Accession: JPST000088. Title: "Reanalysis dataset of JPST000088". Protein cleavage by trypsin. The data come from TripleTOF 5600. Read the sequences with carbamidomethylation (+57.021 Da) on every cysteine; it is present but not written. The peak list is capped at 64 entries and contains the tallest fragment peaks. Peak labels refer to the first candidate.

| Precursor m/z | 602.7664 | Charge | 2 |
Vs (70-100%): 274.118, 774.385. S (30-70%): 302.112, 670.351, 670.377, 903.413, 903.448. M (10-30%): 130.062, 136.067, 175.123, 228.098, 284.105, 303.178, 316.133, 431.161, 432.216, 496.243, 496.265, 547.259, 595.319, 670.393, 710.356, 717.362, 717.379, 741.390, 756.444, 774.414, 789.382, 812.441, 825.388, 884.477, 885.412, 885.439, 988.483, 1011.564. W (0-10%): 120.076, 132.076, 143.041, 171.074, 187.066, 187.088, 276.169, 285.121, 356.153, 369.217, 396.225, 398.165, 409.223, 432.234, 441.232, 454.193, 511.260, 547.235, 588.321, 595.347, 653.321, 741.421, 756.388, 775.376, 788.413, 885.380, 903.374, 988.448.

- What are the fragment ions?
  y2 303.178, y3 432.216, y6 717.362, y7 774.385, y8 903.413, b2 302.112, b3 431.161, y8-H2O 885.412, b2-H2O 284.105, a2 274.118

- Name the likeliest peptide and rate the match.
  DWEGGLDEQR
Confidence: 99%

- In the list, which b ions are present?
  b2 and b3.

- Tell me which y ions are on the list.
  y2, y3, y6, y7 and y8.

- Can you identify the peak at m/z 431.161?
  That's b3 at m/z 431.161, in other words the first 3 residues (DWE), charge 1+.

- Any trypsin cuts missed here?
  No missed sites.